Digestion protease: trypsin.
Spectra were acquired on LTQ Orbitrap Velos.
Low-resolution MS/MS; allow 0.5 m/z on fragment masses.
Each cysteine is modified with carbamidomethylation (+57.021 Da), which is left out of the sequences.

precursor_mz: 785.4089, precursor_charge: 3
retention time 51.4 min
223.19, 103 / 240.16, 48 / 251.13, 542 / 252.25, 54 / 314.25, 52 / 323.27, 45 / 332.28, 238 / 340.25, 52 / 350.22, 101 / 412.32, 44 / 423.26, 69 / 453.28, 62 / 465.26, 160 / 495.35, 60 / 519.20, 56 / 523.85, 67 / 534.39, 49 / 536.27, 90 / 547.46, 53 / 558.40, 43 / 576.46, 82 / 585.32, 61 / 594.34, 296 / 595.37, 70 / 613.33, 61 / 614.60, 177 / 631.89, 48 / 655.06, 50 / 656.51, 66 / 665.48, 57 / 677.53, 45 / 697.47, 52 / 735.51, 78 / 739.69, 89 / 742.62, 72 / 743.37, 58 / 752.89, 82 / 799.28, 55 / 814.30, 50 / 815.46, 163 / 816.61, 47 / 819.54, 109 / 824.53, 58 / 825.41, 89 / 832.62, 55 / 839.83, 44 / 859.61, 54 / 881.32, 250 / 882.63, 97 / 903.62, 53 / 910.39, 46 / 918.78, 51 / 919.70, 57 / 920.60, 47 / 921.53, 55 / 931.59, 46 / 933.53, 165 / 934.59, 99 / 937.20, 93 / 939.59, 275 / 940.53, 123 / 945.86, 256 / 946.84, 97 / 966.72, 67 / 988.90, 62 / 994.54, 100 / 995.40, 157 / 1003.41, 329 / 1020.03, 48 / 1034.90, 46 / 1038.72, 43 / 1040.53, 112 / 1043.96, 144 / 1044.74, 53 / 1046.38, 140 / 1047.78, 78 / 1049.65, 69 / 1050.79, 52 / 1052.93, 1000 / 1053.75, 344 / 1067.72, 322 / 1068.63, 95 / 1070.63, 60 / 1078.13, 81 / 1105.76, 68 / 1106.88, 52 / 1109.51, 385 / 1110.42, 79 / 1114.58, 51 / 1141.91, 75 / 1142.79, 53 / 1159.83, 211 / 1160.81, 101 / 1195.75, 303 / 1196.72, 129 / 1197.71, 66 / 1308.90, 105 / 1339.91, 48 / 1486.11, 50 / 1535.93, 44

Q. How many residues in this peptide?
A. Residues: 19.

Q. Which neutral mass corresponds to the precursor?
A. M = (m/z − 1.00728) × 3 = 2353.205 Da.

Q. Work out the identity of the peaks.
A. 423.26 [y3] | 536.27 [y4] | 665.48 [y5] | 825.41 [y6] | 939.59 [y7] | 1067.72 [y8] | 1195.75 [y9] | 1308.90 [y10] | 655.06 [y10²⁺] | 1535.93 [y12] | 832.62 [y13²⁺] | 881.32 [y14²⁺] | 945.86 [y15²⁺] | 1003.41 [y16²⁺] | 1052.93 [y17²⁺] | 1109.51 [y18²⁺] | 251.13 [b2] | 350.22 [b3] | 465.26 [b4] | 594.34 [b5] | 819.54 [b7] | 933.53 [b8] | 523.85 [b9²⁺] | 1159.83 [b10] | 966.72 [b16²⁺] | 1040.53 [b17²⁺] | 921.53 [y7-H2O] | 1049.65 [y8-H2O] | 332.28 [b3-H2O] | 576.46 [b5-H2O] | 223.19 [a2] | 595.37 [b5+i] | 934.59 [b8+i] | 940.53 [y7+i] | 1050.79 [y8-H2O+i] | 1068.63 [y8+i] | 1160.81 [b10+i] | 1196.72 [y9+i]

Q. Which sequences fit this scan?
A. {"HLVDEPQNLIKKNCELFEK": 0.99}

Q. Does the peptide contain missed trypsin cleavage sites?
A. Yes; the enzyme missed 2, after K11 and K12.